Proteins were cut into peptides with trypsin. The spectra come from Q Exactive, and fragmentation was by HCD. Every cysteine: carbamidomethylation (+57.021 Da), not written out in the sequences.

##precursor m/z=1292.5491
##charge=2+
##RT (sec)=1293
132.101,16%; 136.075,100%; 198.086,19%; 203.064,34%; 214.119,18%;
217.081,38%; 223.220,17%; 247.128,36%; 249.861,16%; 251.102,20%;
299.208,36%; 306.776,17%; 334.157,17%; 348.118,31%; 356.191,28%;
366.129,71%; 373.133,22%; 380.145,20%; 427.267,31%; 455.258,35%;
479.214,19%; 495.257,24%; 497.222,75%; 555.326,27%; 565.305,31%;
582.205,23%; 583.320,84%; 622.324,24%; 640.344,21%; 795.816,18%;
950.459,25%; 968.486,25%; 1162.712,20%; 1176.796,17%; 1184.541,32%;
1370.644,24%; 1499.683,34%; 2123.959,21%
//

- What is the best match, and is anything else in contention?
  - VGGLGAQGPSGSSEWEDEQSEYSDI - 0.99

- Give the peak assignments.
  132.101: y1, 136.075: immonium Y, 203.064: int SD, 214.119: b3, 217.081: int SE, 247.128: y2, 251.102: int YS, 334.157: y3, 348.118: int YSD-H2O, 366.129: int YSD, 373.133: int DEQ, 380.145: int SEY, 427.267: a6, 455.258: b6, 479.214: y4-H2O, 497.222: y4, 555.326: a7, 565.305: b7-H2O, 583.320: b7, 622.324: b8-H2O, 640.344: b8, 950.459: b12-H2O, 968.486: b12, 1184.541: b14, 1370.644: b15, 1499.683: b16

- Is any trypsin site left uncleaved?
  No, none.

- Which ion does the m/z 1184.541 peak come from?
  m/z 1184.541 is labelled b14, which refers to the first 14 residues (VGGLGAQGPSGSSE), charge 1+.

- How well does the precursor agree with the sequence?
  m/z calculated: 1292.5515. Resulting error: -1.9 ppm.